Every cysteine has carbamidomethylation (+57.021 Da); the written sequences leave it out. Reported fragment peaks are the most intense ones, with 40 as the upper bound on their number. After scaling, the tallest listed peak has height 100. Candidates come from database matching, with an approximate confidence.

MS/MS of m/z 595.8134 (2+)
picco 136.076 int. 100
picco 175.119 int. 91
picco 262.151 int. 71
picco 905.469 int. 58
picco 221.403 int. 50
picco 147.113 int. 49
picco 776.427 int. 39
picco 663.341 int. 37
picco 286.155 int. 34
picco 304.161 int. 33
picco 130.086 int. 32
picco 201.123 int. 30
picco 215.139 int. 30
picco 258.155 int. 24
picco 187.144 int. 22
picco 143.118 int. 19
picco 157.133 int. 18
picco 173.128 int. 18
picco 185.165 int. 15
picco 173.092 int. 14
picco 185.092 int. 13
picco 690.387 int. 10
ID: VWELSKAN[+0.9840]SR - firm, 98%
Monoisotopic mass: 1189.6091 Da | Precursor mass error: +2.6 ppm | Intensity explained: 47% | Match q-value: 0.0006 | Protein match: Antithrombin-III (SERPINC1, P01008) | Location: 80-89 | Order not fixed by the main ion series: V1-W2, S5-N8
Labelled peaks:
picco 136.076 int. 100 <?>
picco 175.119 int. 91 <y(1)>
picco 262.151 int. 71 <y(2)>
picco 905.469 int. 58 <y(8)>
picco 221.403 int. 50 <?>
picco 147.113 int. 49 <?>
picco 776.427 int. 39 <y(7)>
picco 663.341 int. 37 <y(6)>
picco 286.155 int. 34 <b(2)>
picco 304.161 int. 33 <?>
picco 130.086 int. 32 <?>
picco 201.123 int. 30 <LS internal>
picco 215.139 int. 30 <?>
picco 258.155 int. 24 <?>
picco 187.144 int. 22 <?>
picco 143.118 int. 19 <?>
picco 157.133 int. 18 <?>
picco 173.128 int. 18 <LS-CO internal>
picco 185.165 int. 15 <?>
picco 173.092 int. 14 <?>
picco 185.092 int. 13 <?>
picco 690.387 int. 10 <?>

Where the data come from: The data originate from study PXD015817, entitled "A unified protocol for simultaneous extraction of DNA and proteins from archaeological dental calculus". The sample was obtained from Homo sapiens. The proteins had been digested by trypsin. The mass spectrometer was Q Exactive.